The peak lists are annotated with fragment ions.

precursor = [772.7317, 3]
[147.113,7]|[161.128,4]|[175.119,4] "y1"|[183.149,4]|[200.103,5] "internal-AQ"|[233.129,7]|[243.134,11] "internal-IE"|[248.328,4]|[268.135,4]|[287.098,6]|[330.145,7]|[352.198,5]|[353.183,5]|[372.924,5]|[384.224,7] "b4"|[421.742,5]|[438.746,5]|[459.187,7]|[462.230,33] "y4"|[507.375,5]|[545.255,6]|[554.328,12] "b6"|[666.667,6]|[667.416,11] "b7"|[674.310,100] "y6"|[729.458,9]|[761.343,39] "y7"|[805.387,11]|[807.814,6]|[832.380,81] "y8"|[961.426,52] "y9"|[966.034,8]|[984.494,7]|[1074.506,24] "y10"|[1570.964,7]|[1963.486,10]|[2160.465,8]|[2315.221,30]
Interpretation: LAQALGLPYSEVIEASPDGTER
Confidence: fairly confident
Close rivals: -
PTMs: none
Formula: C101H162N26O36
Calculated monoisotopic mass: 2315.1645 Da
Explained intensity: 67%
Protein: Probable leucine--tRNA ligase, mitochondrial (Lars2, Q8VDC0)
Species: Mus musculus
Observed mass: 2315.173 Da
Residues the ladder does not order: L1-A4, L5-G6, P8-V12, P17-D18, G19-E21

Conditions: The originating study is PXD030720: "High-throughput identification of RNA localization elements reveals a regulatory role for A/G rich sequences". The sample was obtained from Mus musculus. Recorded for this sample: material: RNA pull-down eluate from differentiated neuronal cell lysate; extract: desthiobiotinylated RNA affinity purification. Protease used: trypsin. The peptides were measured on Q Exactive HF. Fragment peaks have been charge-reduced to 1+ wherever their charge could be determined.